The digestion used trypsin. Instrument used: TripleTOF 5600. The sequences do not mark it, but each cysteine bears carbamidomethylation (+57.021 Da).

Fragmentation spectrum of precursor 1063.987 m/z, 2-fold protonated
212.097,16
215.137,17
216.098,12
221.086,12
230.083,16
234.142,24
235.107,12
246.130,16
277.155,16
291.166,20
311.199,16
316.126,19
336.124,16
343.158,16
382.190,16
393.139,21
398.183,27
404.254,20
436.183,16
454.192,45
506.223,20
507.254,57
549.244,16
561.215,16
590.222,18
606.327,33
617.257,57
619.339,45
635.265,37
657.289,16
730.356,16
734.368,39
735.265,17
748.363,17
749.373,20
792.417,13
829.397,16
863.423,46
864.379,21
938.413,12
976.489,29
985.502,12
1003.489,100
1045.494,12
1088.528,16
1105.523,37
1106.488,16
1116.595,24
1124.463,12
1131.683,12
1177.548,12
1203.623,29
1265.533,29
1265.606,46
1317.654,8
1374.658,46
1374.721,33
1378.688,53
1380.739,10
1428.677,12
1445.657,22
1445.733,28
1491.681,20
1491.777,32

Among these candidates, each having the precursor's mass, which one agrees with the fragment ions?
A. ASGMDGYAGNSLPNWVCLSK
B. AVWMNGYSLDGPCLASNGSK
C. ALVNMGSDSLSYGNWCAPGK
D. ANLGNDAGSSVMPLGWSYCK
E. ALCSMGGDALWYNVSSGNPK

Option A, ASGMDGYAGNSLPNWVCLSK. Series b and y, matched ions: 12 for A, 2 for B, 0 for C, 0 for D and 0 for E.

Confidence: near certain
Peak annotations:
1003.489 → y8
507.254 → y4
1374.658 → y12
606.327 → y5
1203.623 → y10
1445.733 → y13
398.183 → int. PNW
234.142 → y2
1116.595 → y9
735.265 → b8-18
792.417 → y6
216.098 → b3
985.502 → y8-18
1124.463 → b12
1428.677 → y13-17
1317.654 → y11